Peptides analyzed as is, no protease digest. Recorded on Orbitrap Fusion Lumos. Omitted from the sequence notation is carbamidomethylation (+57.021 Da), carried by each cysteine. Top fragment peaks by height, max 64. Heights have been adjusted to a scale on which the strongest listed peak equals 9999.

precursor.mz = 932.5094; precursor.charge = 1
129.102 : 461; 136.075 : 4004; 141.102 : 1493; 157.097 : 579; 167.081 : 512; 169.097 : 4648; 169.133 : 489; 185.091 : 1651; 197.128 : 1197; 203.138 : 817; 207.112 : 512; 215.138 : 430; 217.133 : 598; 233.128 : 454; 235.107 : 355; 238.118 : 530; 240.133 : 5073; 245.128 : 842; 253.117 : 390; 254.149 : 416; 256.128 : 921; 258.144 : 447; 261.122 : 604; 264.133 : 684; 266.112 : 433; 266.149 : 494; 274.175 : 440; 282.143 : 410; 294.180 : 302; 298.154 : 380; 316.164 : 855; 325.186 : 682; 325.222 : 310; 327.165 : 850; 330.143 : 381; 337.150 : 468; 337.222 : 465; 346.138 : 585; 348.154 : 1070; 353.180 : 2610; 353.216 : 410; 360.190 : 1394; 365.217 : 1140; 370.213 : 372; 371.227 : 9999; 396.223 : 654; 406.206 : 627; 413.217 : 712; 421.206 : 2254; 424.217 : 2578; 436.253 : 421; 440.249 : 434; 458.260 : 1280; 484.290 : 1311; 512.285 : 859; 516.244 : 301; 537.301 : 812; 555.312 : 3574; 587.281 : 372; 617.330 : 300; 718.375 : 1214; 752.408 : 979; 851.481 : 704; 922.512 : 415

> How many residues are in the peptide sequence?
9 residues long.

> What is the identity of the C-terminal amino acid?
Leucine or isoleucine, L/I.

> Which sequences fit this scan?
LTYPSPAAL
Certainty: confident, 99%

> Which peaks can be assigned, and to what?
{"imm(Y)": 136.075, "y2": 203.138, "b2": 215.138, "int(SPA-H2O)": 238.118, "int(PAA)": 240.133, "int(SPA)": 256.128, "int(PSP-H2O)": 264.133, "y3": 274.175, "int(PSP)": 282.143, "int(SPAA)": 327.165, "int(YPS-H2O)": 330.143, "int(YPS)": 348.154, "int(PSPA)": 353.180, "y4-H2O": 353.216, "y4": 371.227, "int(PSPAA)": 424.217, "y5-H2O": 440.249, "y5": 458.260, "y6-H2O": 537.301, "y6": 555.312, "y7": 718.375}

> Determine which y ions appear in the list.
y2, y3, y4, y5, y6 and y7.